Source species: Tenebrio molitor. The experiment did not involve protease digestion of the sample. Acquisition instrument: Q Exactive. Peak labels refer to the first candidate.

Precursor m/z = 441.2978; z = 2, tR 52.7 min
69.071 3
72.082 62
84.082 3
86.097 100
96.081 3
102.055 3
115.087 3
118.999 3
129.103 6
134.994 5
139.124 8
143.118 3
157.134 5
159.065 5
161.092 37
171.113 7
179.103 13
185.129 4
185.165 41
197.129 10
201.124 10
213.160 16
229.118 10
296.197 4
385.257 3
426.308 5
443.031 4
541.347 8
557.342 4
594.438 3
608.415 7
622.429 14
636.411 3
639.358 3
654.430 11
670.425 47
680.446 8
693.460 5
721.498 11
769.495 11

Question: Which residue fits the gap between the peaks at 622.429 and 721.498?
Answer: The residue mass of valine (V) is 99.068, which matches the gap of 99.069.

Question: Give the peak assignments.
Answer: 161.092: y2, 185.129: b2, 426.308: b4, 622.429: b6, 721.498: b7, 296.197: b3-NH3, 157.134: a2, 594.438: a6, 143.118: int VA-CO, 171.113: int VA, 197.129: int PV, 72.082: imm V, 84.082: imm K-NH3, 86.097: imm L/I

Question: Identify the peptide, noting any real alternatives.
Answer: IAKLPVVAA
Match probability: 95%
Alternative assignments: n/a

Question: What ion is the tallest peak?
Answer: You are looking at imm L/I at m/z 86.097, which corresponds to the immonium ion of leucine or isoleucine.